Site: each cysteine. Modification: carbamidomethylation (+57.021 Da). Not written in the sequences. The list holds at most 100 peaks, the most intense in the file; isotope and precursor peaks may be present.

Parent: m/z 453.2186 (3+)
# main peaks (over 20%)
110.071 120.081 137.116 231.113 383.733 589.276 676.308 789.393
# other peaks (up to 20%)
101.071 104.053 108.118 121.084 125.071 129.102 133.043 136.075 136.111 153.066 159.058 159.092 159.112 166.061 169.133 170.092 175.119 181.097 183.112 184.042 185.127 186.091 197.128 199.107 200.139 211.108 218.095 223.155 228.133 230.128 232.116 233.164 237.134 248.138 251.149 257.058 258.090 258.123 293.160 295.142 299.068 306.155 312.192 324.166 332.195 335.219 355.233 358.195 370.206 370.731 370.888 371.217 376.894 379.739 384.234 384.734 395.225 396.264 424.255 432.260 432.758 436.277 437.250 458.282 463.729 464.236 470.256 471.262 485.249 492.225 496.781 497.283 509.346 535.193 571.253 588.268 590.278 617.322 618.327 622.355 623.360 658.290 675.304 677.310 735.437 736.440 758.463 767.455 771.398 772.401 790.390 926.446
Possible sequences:
  NMSVHLSPCFR(+10) (prob. 99%)
Formula: C51[13C]6H90N14[15N]4O16S2 | Calculated monoisotopic mass: 1356.6306 Da | Share of listed intensity explained: 34% | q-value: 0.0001 | From protein: Small ribosomal subunit protein uS17 (RPS11, P62280) | Position in protein: 108-118 | Stretches of unproven order: N1-V4
Identified fragments: 185.127 is y1; 332.195 is y2; 492.225 is y3; 589.276 is y4; 295.142 is y4²⁺; 676.308 is y5; 789.393 is y6; 926.446 is y7; 463.729 is y7²⁺; 218.095 is a2; 306.155 is internal SVH-H2O; 324.166 is internal SVH; 437.250 is internal SVHL; 104.053 is imm(M); 110.071 is imm(H); 120.081 is imm(F); 133.043 is imm(C(cam)); 121.084 is imm(F)+i; 590.278 is y4+i; 677.310 is y5+i; 790.390 is y6+i

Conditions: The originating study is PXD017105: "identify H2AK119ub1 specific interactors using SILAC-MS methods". Material from Homo sapiens was analysed. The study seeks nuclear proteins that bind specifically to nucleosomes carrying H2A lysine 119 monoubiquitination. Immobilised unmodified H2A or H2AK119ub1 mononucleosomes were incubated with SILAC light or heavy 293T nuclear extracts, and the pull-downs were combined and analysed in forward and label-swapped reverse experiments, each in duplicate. Digestion of the proteins employed trypsin. Acquired on Q Exactive with HCD.